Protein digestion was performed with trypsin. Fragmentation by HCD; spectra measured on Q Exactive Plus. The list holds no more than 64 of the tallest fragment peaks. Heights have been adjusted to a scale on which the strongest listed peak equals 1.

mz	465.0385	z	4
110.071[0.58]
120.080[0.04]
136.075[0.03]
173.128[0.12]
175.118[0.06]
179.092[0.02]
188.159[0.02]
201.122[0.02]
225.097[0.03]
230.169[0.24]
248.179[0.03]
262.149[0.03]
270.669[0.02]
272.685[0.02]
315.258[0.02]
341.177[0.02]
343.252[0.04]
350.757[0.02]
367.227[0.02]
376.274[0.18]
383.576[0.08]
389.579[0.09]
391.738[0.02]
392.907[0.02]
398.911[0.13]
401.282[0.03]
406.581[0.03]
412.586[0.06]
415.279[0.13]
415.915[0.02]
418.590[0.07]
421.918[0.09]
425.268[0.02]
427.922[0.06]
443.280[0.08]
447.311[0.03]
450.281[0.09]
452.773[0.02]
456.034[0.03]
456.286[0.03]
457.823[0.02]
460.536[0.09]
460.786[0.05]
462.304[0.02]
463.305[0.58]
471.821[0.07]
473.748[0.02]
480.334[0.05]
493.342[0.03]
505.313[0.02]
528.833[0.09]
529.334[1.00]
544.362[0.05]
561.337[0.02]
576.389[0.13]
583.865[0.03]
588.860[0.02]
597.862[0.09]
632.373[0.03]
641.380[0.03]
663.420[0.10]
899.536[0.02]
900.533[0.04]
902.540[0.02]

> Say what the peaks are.
529.33: b(5)(2+), 110.07: imm H, 463.31: y(2), 230.17: cleaved tag, 376.27: y(1), 576.39: y(3), 398.91: b(6)(3+), 415.28: b(3)(2+), 173.13: internal-SI-CO, 663.42: y(4), 597.86: b(6)(2+), 460.54: prec-H2O(4+), 471.82: b(4)(2+), 427.92: b(7)(3+), 460.79: prec-NH3(4+), 343.25: b(1), 641.38: b(7)(2+), 225.10: internal-HS, 632.37: b(7)-H2O(2+), 201.12: internal-SI, 350.76: b(2)(2+), 588.86: b(6)-H2O(2+), 391.74: y(5)-H2O(2+), 315.26: a(1)

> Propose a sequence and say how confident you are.
(tmt)-IK(tmt)ELDHSISK(tmt) [0.99]

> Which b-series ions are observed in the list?
b1, b2, b3, b4, b5, b6 and b7.